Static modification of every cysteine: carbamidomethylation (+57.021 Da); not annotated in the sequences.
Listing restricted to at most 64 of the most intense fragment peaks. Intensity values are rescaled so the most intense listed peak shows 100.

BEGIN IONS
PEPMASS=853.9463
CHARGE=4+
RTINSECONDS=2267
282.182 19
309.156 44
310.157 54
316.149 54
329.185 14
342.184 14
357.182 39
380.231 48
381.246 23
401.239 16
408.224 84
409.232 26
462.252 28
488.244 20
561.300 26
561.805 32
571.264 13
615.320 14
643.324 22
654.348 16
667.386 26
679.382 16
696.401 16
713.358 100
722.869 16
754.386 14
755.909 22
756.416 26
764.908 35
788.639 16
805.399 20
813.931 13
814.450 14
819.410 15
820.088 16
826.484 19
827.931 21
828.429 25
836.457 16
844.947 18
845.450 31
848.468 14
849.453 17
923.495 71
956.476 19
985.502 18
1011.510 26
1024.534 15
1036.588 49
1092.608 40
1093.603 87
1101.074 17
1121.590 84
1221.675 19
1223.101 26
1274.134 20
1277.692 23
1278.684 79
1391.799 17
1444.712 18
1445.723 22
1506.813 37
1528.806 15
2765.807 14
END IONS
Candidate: LLEGGFASVTDK(bio)PLMVPGPGVPTPIPQPSER [35%]
Fragment matches:
* 309.156 = internal PGPG
* 316.149 = internal VTD
* 342.184 = internal PLM
* 357.182 = y6^2
* 408.224 = internal PGPGV
* 462.252 = y8^2
* 488.244 = y4
* 561.300 = y10^2
* 561.805 = y10^2 M+1
* 713.358 = y6
* 722.869 = b12^2
* 755.909 = y15-H2O^2
* 756.416 = y15-H2O^2 M+1
* 764.908 = y15^2
* 814.450 = y16^2
* 819.410 = b14-NH3^2
* 827.931 = b14^2
* 828.429 = b14^2 M+1
* 849.453 = parent-H2O^4
* 923.495 = y8
* 1011.510 = b18-NH3^2
* 1024.534 = y9
* 1121.590 = y10
* 1277.692 = y12
* 1444.712 = b12
* 1445.723 = b12 M+1
* 1528.806 = y15

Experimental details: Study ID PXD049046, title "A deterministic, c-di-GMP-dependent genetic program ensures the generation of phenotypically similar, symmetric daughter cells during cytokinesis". Source species: Myxococcus xanthus. Sample details: material: cells; treatment: biotin 100 µM and cephalexin 35 µg/ml; time: 4 h; medium: 1% CTT liquid medium; extract: streptavidin enrichment of biotinylated proteins, on-bead tryptic digest. Protease for the digest: trypsin. Fragmentation: HCD; instrument: Orbitrap Exploris 480.